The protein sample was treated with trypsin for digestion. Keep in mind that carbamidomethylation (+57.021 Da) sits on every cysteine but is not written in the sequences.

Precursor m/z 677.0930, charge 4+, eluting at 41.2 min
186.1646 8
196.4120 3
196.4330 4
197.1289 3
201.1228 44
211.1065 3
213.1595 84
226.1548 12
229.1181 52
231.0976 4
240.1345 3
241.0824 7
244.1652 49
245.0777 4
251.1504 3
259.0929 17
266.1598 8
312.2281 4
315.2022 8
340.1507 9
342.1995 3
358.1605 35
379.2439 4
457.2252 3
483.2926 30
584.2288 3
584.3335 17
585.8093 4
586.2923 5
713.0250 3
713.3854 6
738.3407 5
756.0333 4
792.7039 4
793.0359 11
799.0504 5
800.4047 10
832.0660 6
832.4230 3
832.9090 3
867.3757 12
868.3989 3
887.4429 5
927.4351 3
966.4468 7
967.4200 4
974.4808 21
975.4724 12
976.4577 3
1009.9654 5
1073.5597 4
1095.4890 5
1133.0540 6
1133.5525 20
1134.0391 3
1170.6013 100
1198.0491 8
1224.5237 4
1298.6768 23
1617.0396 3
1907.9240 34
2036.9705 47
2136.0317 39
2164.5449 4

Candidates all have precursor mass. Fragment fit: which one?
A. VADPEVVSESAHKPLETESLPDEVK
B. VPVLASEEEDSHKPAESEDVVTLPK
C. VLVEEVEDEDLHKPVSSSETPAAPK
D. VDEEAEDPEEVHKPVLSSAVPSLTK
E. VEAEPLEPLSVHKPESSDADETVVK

C

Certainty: 0.99
Interpreted peaks: internal-PV (197.1289); internal-VE-CO (201.1228); internal-VE-H2O (211.1065); b2 (213.1595); y2-H2O (226.1548); internal-VE (229.1181); internal-ET (231.0976); internal-PAA (240.1345); internal-EE-H2O (241.0824); y2 (244.1652); internal-ED (245.0777); internal-LH (251.1504); internal-EE (259.0929); internal-HK (266.1598); b3 (312.2281); y3 (315.2022); internal-VEE-H2O (340.1507); internal-LVE (342.1995); internal-VEE (358.1605); internal-LHK (379.2439); internal-VEEV (457.2252); y5 (483.2926); y6 (584.3335); y12^2 (585.8093); y7 (713.3854); y8 (800.4047); y16^2 (832.4230); y9 (887.4429); y10 (974.4808); y11 (1073.5597); y21^2 (1133.0540); y12 (1170.6013); y13 (1298.6768); y18 (1907.9240); y19 (2036.9705); y20 (2136.0317)